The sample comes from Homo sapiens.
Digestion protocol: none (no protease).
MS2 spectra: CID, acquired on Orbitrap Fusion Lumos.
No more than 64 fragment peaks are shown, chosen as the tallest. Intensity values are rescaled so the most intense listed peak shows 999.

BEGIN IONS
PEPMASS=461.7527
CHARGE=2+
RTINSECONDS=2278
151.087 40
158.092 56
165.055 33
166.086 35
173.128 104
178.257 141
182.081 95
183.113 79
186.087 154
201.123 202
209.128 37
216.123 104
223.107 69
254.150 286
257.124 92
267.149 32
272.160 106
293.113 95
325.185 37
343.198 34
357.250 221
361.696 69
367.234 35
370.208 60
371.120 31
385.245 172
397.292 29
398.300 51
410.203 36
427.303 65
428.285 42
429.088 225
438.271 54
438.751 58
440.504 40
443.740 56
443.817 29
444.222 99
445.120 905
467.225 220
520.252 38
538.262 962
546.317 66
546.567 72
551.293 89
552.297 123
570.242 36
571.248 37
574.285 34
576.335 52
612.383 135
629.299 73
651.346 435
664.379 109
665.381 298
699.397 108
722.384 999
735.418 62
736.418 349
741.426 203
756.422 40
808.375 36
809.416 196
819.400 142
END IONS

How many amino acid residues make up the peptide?
It has 8 residues.

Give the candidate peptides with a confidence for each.
LSALAREY
Estimated confidence: confident, 99%

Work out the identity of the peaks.
173.128 [a2] | 182.081 [y1] | 183.113 [b2-H2O] | 201.123 [b2] | 254.150 [b3-H2O] | 272.160 [b3] | 293.113 [y2-H2O] | 343.198 [internal-SALA] | 357.250 [a4] | 361.696 [y6^2+] | 367.234 [b4-H2O] | 385.245 [b4] | 438.271 [b5-H2O] | 467.225 [y3] | 520.252 [y4-H2O] | 538.262 [y4] | 612.383 [b6] | 651.346 [y5] | 722.384 [y6] | 741.426 [b7] | 809.416 [y7]

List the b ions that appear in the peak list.
b2, b3, b4, b6 and b7.

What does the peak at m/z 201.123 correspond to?
The peak at m/z 201.123 is b2: the first 2 residues (LS), charge 1+.